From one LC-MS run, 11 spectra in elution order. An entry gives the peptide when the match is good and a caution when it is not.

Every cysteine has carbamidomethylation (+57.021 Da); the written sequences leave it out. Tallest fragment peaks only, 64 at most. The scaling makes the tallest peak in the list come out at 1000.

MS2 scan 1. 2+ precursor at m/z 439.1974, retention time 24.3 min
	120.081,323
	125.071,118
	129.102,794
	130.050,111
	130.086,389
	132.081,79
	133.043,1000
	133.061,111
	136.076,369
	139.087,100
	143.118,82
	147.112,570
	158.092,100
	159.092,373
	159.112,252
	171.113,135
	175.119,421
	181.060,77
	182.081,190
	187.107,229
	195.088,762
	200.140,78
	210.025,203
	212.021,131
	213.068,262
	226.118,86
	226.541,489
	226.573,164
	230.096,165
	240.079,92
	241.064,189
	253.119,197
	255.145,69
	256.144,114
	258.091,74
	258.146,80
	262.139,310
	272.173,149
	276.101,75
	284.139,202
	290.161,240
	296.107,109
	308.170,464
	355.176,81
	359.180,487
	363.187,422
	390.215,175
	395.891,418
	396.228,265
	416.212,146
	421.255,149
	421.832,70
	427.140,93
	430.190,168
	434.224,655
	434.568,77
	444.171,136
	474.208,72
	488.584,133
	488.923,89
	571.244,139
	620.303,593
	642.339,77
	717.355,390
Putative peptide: CPWATDK, high
Mods: only the fixed ones; Bonds covered: 6 of 6; Neutral mass: 876.380 Da
Matched peaks:
- y1-H2O, 129.102
- y1-NH3, 130.086
- a1, 133.043
- y1, 147.112
- imm(W), 159.092
- a2, 230.096
- b2-H2O, 240.079
- b2, 258.091
- y2, 262.139
- int. PWA, 355.176
- y6++, 359.180
- y3, 363.187
- y4-H2O, 416.212
- p-H2O++, 430.190
- y4, 434.224
- b3, 444.171
- y5, 620.303
- y6, 717.355

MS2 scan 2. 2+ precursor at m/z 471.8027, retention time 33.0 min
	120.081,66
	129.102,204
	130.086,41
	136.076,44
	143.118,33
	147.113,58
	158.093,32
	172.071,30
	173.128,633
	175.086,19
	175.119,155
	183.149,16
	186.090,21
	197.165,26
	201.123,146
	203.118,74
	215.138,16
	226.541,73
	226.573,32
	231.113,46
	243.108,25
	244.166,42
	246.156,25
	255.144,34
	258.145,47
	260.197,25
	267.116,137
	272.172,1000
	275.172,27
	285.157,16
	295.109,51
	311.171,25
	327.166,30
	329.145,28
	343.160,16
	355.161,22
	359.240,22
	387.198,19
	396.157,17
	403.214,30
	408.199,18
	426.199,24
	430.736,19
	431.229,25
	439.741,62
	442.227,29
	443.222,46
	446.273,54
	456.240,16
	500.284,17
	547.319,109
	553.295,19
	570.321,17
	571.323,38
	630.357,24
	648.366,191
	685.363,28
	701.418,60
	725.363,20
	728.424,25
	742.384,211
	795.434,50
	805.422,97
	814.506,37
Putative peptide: KIVNDILK, fairly high
Mods: none; Bonds covered: 5 of 7; Neutral mass: 941.591 Da
Matched peaks:
- y1-H2O, 129.102
- y1-NH3, 130.086
- y1, 147.113
- y2, 260.197
- b5-NH3, 553.295
- b5, 570.321
- y6, 701.418
- y7, 814.506
Further peaks fit a co-eluting peptide: SLGNAIDPR [z=2] - y1 175.119, b2 201.123, b3 258.145, y2 272.172, y3 387.198, b5 443.222, y4 500.284, y5 571.323, y6 685.363, y7 742.384

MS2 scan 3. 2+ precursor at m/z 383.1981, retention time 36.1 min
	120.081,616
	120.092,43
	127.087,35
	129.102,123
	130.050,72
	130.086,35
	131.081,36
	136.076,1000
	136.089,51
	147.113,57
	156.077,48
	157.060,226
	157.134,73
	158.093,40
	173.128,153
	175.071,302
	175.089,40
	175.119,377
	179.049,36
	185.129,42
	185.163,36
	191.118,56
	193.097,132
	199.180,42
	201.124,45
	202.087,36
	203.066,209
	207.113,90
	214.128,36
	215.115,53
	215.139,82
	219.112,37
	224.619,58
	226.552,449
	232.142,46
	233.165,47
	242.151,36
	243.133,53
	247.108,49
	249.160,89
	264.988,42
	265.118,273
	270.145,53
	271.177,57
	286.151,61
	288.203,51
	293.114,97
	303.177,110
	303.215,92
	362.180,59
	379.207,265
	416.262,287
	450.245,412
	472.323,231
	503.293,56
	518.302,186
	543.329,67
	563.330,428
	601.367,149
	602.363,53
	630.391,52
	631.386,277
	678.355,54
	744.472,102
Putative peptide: SDLAFGR, high
Mods: none; Bonds covered: 6 of 6; Neutral mass: 764.382 Da
Matched peaks:
- imm(F), 120.081
- y1-NH3, 158.093
- a2, 175.071
- y1, 175.119
- b2, 203.066
- y2-H2O, 214.128
- y2-NH3, 215.115
- y2, 232.142
- y3-NH3, 362.180
- y3, 379.207
- y4, 450.245
- y5, 563.330
- y6, 678.355

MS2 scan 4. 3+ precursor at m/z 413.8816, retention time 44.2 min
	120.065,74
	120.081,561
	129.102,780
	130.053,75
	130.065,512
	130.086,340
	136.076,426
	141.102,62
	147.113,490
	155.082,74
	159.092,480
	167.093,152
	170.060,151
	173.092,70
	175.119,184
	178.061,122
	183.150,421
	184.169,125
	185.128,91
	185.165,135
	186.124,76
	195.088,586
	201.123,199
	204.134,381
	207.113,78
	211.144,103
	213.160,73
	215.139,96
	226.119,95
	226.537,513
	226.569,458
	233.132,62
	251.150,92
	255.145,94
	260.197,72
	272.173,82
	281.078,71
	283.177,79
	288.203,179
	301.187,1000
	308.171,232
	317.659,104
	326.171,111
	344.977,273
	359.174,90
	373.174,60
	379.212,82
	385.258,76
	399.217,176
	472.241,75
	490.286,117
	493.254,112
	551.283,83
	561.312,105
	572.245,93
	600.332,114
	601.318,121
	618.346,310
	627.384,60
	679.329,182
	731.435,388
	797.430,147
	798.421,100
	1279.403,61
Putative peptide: GHLANWM[Oxidation]IPGK, high
Mods: oxidation on M7; Bonds covered: 8 of 10; Neutral mass: 1238.623 Da
Matched peaks:
- y1-H2O, 129.102
- y1-NH3, 130.086
- y1, 147.113
- imm(W), 159.092
- a2, 167.093
- y2-H2O, 186.124
- b2, 195.088
- y2, 204.134
- y3-H2O, 283.177
- y3, 301.187
- b3, 308.171
- b4, 379.212
- b5, 493.254
- y5, 561.312
- b6, 679.329
- y7-CH4SO, 797.430

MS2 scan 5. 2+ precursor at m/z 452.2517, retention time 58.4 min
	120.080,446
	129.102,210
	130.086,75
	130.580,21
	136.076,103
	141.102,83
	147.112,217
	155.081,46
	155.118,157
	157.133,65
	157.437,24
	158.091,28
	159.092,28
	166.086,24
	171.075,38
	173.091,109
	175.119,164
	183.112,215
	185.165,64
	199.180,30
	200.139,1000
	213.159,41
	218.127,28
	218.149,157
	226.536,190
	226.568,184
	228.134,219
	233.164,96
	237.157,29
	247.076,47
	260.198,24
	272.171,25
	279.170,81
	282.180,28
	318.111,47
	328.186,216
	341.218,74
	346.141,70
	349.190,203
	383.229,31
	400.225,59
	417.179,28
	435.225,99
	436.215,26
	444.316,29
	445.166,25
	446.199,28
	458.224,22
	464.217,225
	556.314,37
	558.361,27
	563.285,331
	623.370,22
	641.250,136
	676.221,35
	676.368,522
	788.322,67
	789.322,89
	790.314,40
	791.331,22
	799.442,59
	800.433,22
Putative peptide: NLLVDMAK, high
Mods: none; Bonds covered: 6 of 7; Neutral mass: 902.489 Da
Matched peaks:
- y1-H2O, 129.102
- y1-NH3, 130.086
- y1, 147.112
- int. LV-CO, 185.165
- a2, 200.139
- int. LV, 213.159
- y2, 218.149
- b2, 228.134
- int. DM, 247.076
- int. DMA, 318.111
- int. LVD, 328.186
- b3, 341.218
- int. VDM, 346.141
- y3, 349.190
- int. VDMA, 417.179
- y4, 464.217
- y5, 563.285
- y6, 676.368

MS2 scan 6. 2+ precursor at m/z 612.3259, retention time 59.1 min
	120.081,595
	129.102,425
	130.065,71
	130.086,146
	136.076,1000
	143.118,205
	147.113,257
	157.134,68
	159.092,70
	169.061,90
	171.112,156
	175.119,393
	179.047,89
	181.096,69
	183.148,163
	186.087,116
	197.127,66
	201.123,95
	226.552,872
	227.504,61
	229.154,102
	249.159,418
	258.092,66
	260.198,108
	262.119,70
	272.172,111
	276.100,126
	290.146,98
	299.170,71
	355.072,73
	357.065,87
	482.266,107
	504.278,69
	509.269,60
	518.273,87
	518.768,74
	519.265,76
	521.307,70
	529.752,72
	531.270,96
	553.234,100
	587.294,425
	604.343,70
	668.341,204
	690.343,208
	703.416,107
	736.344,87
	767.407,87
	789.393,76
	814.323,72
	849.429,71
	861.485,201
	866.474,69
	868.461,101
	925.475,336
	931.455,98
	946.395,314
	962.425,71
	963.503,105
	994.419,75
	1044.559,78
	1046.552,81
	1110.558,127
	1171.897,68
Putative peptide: LGQGTVM[Oxidation]NFLK, high
Mods: oxidation on M7; Bonds covered: 9 of 10; Neutral mass: 1222.637 Da
Matched peaks:
- imm(F), 120.081
- y1-H2O, 129.102
- y1-NH3, 130.086
- a2, 143.118
- y1, 147.113
- b2, 171.112
- y2, 260.198
- b3, 299.170
- y4-NH3, 504.278
- y9-H2O++, 518.273
- y4, 521.307
- y5-CH4SO, 604.343
- y5, 668.341
- y6-CH4SO, 703.416
- y6, 767.407
- y8-CH4SO, 861.485
- y7, 868.461
- y8, 925.475
- y10, 1110.558

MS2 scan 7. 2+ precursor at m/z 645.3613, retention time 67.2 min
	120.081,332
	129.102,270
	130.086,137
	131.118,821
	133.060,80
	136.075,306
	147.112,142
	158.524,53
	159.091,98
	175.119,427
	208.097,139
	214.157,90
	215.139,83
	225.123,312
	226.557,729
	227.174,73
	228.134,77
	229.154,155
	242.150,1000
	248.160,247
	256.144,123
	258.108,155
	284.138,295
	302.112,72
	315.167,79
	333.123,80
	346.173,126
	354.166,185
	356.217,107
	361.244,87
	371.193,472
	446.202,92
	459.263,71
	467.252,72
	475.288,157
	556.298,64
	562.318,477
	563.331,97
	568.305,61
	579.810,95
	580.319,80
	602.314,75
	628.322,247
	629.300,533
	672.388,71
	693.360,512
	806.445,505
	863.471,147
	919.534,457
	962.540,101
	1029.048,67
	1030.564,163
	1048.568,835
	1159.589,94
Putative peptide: LQELLMSNITK, high
Mods: none; Bonds covered: 9 of 10; Neutral mass: 1288.708 Da
Matched peaks:
- y1-H2O, 129.102
- y1-NH3, 130.086
- y1, 147.112
- a2, 214.157
- int. IT, 215.139
- b2-NH3, 225.123
- int. LL, 227.174
- int. NI, 228.134
- b2, 242.150
- y2, 248.160
- int. QE, 258.108
- int. SNI, 315.167
- int. MSN, 333.123
- b3-NH3, 354.166
- int. ELL, 356.217
- y3, 361.244
- b3, 371.193
- b4-NH3, 467.252
- y4, 475.288
- y5, 562.318
- y10-H2O++, 579.810
- y6, 693.360
- y7, 806.445
- y8, 919.534
- y9-H2O, 1030.564
- y9, 1048.568

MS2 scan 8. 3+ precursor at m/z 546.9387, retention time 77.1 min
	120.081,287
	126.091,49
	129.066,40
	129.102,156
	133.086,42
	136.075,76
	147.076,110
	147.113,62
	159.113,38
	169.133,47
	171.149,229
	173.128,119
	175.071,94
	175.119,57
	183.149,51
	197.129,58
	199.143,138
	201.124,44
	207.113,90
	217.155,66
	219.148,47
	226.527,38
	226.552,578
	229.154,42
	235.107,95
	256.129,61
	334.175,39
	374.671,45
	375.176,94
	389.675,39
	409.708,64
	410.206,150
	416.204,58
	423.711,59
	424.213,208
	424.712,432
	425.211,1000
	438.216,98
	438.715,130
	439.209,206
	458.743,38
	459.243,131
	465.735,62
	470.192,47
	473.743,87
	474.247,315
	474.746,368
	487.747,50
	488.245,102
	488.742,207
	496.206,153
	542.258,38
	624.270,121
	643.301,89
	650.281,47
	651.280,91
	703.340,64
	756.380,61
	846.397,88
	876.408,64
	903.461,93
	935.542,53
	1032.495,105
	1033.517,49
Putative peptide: SSVSFVEFITHEEK, fairly high
Mods: none; Bonds covered: 7 of 13; Neutral mass: 1637.794 Da
Matched peaks:
- imm(F), 120.081
- y1-H2O, 129.102
- a2, 147.076
- y1, 147.113
- b2, 175.071
- b3-H2O, 256.129
- y4, 542.258
- y5, 643.301
- y6, 756.380
- y7, 903.461
- y8, 1032.495

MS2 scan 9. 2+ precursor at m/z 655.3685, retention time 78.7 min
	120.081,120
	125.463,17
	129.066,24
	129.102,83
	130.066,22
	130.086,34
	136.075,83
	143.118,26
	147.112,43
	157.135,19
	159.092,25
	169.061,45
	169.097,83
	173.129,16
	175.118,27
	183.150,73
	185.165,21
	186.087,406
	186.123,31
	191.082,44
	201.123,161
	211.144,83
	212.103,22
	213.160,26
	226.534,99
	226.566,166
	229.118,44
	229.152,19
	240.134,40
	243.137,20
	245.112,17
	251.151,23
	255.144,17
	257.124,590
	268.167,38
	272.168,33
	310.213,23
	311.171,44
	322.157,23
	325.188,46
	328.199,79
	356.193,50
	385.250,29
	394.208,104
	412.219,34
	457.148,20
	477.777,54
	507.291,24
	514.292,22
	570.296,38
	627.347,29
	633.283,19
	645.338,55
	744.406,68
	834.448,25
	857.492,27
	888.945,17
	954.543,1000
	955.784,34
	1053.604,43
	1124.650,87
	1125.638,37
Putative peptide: GQAVPLVMELPR, high
Mods: none; Bonds covered: 9 of 11; Neutral mass: 1308.722 Da
Matched peaks:
- b2-NH3, 169.061
- y1, 175.118
- int. PL-CO, 183.150
- int. LV-CO, 185.165
- b2, 186.087
- int. PL, 211.144
- int. LV, 213.160
- y2-NH3, 255.144
- b3, 257.124
- int. AVP, 268.167
- y2, 272.168
- int. VPL, 310.213
- a4, 328.199
- b4, 356.193
- y8++, 477.777
- y4, 514.292
- int. PLVME, 570.296
- y5, 645.338
- y6, 744.406
- y7, 857.492
- y8, 954.543
- y9, 1053.604
- y10, 1124.650

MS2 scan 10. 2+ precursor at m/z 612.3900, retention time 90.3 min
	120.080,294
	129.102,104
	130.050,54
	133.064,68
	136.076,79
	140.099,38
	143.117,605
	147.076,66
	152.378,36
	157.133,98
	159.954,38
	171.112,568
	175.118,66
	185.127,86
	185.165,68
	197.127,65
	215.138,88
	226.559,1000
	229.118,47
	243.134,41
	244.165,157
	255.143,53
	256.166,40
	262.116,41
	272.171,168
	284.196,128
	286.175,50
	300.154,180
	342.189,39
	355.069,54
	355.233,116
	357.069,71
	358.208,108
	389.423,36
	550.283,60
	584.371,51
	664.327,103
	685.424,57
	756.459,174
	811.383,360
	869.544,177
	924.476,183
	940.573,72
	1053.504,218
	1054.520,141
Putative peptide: AVIALATLLNPK, medium or AVIAIATLLNPK, very low
Mass alone cannot separate the I and L versions.
Neutral mass: 1222.765 Da
Matched peaks (best match):
- y1-H2O, 129.102
- a2, 143.117
- b2, 171.112
- y2, 244.165
- int. ALA, 256.166
- b3, 284.196
- int. LAT, 286.175
- b4, 355.233
- y3, 358.208
- y5, 584.371
- y6, 685.424
- y7, 756.459
- y8, 869.544
- y9, 940.573

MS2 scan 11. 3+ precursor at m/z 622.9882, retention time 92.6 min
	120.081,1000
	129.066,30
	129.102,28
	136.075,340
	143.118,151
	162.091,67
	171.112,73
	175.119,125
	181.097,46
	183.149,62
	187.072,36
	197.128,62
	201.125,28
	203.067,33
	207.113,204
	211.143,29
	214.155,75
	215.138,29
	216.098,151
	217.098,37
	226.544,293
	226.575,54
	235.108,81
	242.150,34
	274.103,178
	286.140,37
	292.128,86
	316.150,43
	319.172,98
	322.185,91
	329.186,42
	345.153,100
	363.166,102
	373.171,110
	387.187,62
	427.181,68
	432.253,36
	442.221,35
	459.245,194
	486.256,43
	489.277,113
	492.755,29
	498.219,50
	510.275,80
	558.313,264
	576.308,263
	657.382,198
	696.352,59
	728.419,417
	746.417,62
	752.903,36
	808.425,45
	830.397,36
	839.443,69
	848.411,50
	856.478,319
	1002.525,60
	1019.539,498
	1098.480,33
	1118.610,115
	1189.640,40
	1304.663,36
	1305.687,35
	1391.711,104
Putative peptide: FSQLSDAVYQAVVHFR, high
Mods: none; Bonds covered: 14 of 15; Neutral mass: 1865.943 Da
Matched peaks:
- imm(F), 120.081
- imm(Y), 136.075
- int. AV-CO, 143.118
- int. AV, 171.112
- y1, 175.119
- int. DA, 187.072
- int. LS, 201.125
- int. SD, 203.067
- a2, 207.113
- int. QL-CO, 214.155
- int. SQ, 216.098
- b2-H2O, 217.098
- b2, 235.108
- int. QL, 242.150
- int. SDA, 274.103
- int. DAV, 286.140
- int. YQ, 292.128
- int. LSD, 316.150
- y2, 322.185
- b3-H2O, 345.153
- b3, 363.166
- int. SDAV, 373.171
- int. LSDA, 387.187
- y3-NH3, 442.221
- y3, 459.245
- y8++, 510.275
- y4, 558.313
- y5, 657.382
- y12++, 696.352
- y6, 728.419
- y13++, 752.903
- b8-H2O, 830.397
- y7-NH3, 839.443
- b8, 848.411
- y7, 856.478
- y8-NH3, 1002.525
- y8, 1019.539
- y9, 1118.610
- y10, 1189.640
- y11, 1304.663
- y12, 1391.711

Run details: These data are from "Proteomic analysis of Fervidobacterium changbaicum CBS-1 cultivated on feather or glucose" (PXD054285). The biological material was derived from Fervidobacterium changbaicum. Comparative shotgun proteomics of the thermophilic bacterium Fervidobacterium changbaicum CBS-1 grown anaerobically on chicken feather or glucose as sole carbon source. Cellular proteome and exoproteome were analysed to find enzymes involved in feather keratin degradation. Sample details: strain: CBS-1; genome: CP026721. The digest was prepared with trypsin. Tandem mass spectra were obtained on Orbitrap Exploris 480.